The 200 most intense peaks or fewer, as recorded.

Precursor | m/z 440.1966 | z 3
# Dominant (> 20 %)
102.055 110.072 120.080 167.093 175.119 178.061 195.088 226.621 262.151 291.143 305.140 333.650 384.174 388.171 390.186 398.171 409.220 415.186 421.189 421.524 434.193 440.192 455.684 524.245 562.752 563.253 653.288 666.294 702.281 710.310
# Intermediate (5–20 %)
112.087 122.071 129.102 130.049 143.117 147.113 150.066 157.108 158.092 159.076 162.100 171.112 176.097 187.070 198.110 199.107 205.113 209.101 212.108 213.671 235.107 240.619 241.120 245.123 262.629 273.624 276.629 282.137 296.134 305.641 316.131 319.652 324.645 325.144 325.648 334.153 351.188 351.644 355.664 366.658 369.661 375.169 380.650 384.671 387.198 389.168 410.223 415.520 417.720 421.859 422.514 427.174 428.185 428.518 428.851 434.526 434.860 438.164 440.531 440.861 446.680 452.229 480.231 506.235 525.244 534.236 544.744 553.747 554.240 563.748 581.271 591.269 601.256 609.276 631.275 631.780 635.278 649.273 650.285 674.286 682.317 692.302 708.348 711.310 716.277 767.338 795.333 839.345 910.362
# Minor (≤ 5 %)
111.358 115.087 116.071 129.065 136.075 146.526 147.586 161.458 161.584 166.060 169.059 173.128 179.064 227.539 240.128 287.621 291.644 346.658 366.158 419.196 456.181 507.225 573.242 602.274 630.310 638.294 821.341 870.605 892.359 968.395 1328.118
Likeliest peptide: GHREEGEDFSR
Assignment confidence: very strong, 99%
Modifications: none | Backbone bonds with an ion: 10 of 10 | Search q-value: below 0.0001 | Protein match: Histidine rich calcium binding protein (Hrc, G5E8J6) | Location: 72-82
Peak labels: 409.22 is y3, 524.25 is y4, 562.75 is y9 2+, 421.19 is y10 3+, 262.15 is y2, 175.12 is y1, 195.09 is b2, 305.14 is b5 2+, 120.08 is F immonium, 710.31 is y6, 167.09 is a2, 110.07 is H immonium, 102.06 is E immonium, 333.65 is b6 2+, 666.29 is b6, 563.25 is y9 2+ iso1, 398.17 is b7 2+, 421.52 is y10 3+ iso1, 434.19 is precursor-H2O 3+, 455.68 is b8 2+, 653.29 is y5, 553.75 is y9-H2O 2+, 240.62 is b4 2+, 609.28 is b5, 235.11 is internal-FS, 525.24 is y4 iso1, 554.24 is y9-NH3 2+, 631.28 is y10 2+, 245.12 is y2-NH3, 187.07 is internal-EG, 158.09 is y1-NH3, 410.22 is y3 iso1, 692.30 is y6-H2O, 351.19 is b3, 910.36 is b8, 176.10 is b3 2+, 296.13 is b5-H2O 2+, 506.24 is y4-H2O, 635.28 is y5-H2O, 324.65 is b6-H2O 2+, 262.63 is y4 2+, 112.09 is R-NH3 immonium, 305.64 is b5 2+ iso1, 389.17 is b7-H2O 2+, 480.23 is b4, 795.33 is b7, 767.34 is a7, 649.27 is b6-NH3, 711.31 is y6 iso1, 334.15 is b6 2+ iso1, 205.11 is y3 2+, 434.86 is precursor-H2O 3+ iso2, 157.11 is y1-H2O, 434.53 is precursor-H2O 3+ iso1, 839.35 is y7, 325.14 is b6-H2O 2+ iso1, 421.86 is y10 3+ iso2, 159.08 is internal-EG-CO, 446.68 is b8-H2O 2+, 591.27 is b5-H2O, 241.12 is b4 2+ iso1, 631.78 is y10 2+ iso1, 507.23 is y4-NH3, 169.06 is internal-EG-H2O, 346.66 is y6-H2O 2+, 968.40 is y8, 821.34 is y7-H2O, 892.36 is b8-H2O, 456.18 is b8 2+ iso1

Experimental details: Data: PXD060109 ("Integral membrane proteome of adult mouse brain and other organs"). The sample was obtained from Mus musculus. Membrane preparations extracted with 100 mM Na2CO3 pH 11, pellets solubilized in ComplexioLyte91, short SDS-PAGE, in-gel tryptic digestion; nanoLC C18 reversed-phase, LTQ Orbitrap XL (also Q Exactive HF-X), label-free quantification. Digestion protease: trypsin.